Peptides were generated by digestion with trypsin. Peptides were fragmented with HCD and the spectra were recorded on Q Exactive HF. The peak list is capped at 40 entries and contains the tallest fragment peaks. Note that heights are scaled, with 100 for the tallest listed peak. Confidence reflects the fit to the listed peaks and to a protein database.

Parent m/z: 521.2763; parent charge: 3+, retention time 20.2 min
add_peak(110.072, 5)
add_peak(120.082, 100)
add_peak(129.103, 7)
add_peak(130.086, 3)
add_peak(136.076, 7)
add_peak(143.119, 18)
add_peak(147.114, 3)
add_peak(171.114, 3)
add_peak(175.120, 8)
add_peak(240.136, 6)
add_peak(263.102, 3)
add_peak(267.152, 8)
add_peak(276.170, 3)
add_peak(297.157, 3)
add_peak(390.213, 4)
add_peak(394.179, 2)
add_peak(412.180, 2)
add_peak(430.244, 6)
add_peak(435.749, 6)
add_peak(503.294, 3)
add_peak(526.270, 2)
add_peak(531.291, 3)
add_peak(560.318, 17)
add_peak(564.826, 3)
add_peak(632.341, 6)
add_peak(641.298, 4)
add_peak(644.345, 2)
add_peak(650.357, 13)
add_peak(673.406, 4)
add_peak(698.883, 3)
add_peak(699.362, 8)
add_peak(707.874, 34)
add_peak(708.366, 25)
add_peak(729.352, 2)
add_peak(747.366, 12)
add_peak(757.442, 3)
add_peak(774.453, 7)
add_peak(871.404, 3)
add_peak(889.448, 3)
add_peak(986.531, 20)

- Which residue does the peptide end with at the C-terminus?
  It is arginine (R).

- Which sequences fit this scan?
  FDGNK(me)PDTLGLNTR, very likely

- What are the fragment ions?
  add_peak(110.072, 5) n/a
add_peak(120.082, 100) immonium F
add_peak(129.103, 7) n/a
add_peak(130.086, 3) n/a
add_peak(136.076, 7) n/a
add_peak(143.119, 18) internal LG-CO
add_peak(147.114, 3) n/a
add_peak(171.114, 3) internal LG
add_peak(175.120, 8) y1
add_peak(240.136, 6) n/a
add_peak(263.102, 3) b2
add_peak(267.152, 8) n/a
add_peak(276.170, 3) y2
add_peak(297.157, 3) n/a
add_peak(390.213, 4) y3
add_peak(394.179, 2) n/a
add_peak(412.180, 2) n/a
add_peak(430.244, 6) n/a
add_peak(435.749, 6) n/a
add_peak(503.294, 3) y4
add_peak(526.270, 2) n/a
add_peak(531.291, 3) n/a
add_peak(560.318, 17) y5
add_peak(564.826, 3) y10++
add_peak(632.341, 6) n/a
add_peak(641.298, 4) n/a
add_peak(644.345, 2) n/a
add_peak(650.357, 13) y12++
add_peak(673.406, 4) y6
add_peak(698.883, 3) n/a
add_peak(699.362, 8) y13-NH3++
add_peak(707.874, 34) y13++
add_peak(708.366, 25) n/a
add_peak(729.352, 2) n/a
add_peak(747.366, 12) n/a
add_peak(757.442, 3) n/a
add_peak(774.453, 7) y7
add_peak(871.404, 3) b8-H2O
add_peak(889.448, 3) n/a
add_peak(986.531, 20) y9

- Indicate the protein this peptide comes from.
  UDP-glucuronosyltransferase 2B4 (UGT2B4, P06133), residues 339 to 352; the same sequence is also encoded elsewhere (other genes: 1).